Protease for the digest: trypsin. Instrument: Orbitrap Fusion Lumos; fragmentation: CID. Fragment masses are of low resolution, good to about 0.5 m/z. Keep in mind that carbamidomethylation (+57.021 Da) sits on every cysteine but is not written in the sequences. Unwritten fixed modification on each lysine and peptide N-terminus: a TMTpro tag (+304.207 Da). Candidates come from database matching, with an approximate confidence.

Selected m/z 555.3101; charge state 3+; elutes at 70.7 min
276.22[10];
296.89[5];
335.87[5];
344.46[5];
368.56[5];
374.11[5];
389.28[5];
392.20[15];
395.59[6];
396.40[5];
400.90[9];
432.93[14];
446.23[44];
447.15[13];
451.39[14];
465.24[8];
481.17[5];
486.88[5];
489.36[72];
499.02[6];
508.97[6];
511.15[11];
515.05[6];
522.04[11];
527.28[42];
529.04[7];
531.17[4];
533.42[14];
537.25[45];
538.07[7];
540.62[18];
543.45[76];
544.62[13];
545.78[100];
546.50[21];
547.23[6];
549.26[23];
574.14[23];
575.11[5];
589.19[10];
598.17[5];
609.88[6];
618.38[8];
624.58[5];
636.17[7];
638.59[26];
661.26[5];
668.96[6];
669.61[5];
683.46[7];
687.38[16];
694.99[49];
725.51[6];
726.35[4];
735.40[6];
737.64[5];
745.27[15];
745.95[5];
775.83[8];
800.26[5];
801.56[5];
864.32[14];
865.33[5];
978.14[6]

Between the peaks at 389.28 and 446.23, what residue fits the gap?
The match is glycine (G): gap 56.95, residue mass 57.02.

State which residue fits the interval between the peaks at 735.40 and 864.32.
Delta = 128.92; match: glutamate (E) (residue mass 129.04).

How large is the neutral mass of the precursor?
1662.908 Da, found by subtracting 1.00728 from the m/z and multiplying the difference by 3.

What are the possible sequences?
{"SDEVEIIQGLTR": 0.99}

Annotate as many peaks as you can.
276.22 y2; 389.28 y3; 392.20 b1; 400.90 y7++; 446.23 y4; 447.15 y4 iso1; 465.24 y8++; 489.36 b6++; 545.78 b7++; 549.26 precursor-H2O+++; 609.88 b8++; 638.59 b9++; 687.38 y6; 694.99 b10++; 735.40 b4; 745.27 b11++; 864.32 b5; 865.33 b5 iso1

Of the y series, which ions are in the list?
y2, y3, y4, y6, y7 and y8.

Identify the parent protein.
Collagen alpha-1(VI) chain (COL6A1, P12109), residues 94 to 105.

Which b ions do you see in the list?
b1, b4, b5, b6, b7, b8, b9, b10 and b11.

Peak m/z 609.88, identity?
The peak at m/z 609.88 is the ion b8++, which here means the first 8 residues (SDEVEIIQ), charge 2+.